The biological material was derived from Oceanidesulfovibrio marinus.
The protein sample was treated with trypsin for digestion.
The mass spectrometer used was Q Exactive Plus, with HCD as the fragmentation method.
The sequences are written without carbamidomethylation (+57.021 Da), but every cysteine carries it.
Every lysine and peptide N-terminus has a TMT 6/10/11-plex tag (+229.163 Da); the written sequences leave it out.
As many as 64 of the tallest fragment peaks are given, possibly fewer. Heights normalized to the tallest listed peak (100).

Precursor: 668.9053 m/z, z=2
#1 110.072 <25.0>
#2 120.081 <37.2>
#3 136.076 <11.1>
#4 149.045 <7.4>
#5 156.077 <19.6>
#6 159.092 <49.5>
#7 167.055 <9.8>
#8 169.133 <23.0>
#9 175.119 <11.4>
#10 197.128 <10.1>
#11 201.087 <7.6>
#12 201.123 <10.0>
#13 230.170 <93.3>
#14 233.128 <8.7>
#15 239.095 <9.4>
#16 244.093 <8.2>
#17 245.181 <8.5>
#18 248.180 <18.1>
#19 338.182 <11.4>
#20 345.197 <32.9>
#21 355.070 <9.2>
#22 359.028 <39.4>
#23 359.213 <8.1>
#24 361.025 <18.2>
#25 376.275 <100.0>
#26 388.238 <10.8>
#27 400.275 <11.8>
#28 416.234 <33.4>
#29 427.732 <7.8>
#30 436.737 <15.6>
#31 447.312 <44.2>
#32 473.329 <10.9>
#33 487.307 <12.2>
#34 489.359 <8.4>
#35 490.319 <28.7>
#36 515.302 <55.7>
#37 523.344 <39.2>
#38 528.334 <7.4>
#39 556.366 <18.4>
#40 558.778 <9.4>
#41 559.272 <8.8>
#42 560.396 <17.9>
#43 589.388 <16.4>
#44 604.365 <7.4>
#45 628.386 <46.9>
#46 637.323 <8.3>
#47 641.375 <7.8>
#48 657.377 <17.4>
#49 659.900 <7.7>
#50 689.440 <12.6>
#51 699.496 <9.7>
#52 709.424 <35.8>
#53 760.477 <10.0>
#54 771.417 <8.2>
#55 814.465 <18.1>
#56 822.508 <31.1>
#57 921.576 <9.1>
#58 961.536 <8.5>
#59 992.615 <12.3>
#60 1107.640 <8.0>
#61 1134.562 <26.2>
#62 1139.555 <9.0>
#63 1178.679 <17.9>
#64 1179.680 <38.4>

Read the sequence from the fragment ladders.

A neutral mass of 1335.796 Da follows from the precursor at m/z 668.9053 with charge 2+.

For the y series, read from the C-terminus and start from water plus a proton (19.018):
y1 376.275: +357.257 = K(+229.16)
y2 523.344: +147.069 = F
y3 709.424: +186.080 = W
y4 822.508: +113.084 = L/I
y5 921.576: +99.068 = V
y6 992.615: +71.039 = A
Between the last y ion and the whole peptide (MH+): 344.19 = D with the terminal +229.16

The b series goes from the N-terminus, and its starting value is a proton (1.007):
b1 345.197: +344.190 = D with the terminal +229.16
b2 416.234: +71.037 = A
b3 515.302: +99.068 = V
b4 628.386: +113.084 = L/I
b5 814.465: +186.079 = W
b6 961.536: +147.071 = F
What is left from the last b ion to MH+ less water: 357.26 = K(+229.16)

The peptide matched here is DAVLWFK; its mass is calculated as 1335.796 Da. The steps do not tell L from I, so the letters chosen there are not shown by the ladders.

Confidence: near certain
Explained peaks: 376.275 y1, 230.170 cleaved tag, 515.302 b3, 159.092 immonium W, 628.386 b4, 523.344 y2, 120.081 immonium F, 709.424 y3, 416.234 b2, 345.197 b1, 822.508 y4, 814.465 b5, 992.615 y6, 487.307 a3, 388.238 a2, 921.576 y5, 961.536 b6, 659.900 precursor-H2O++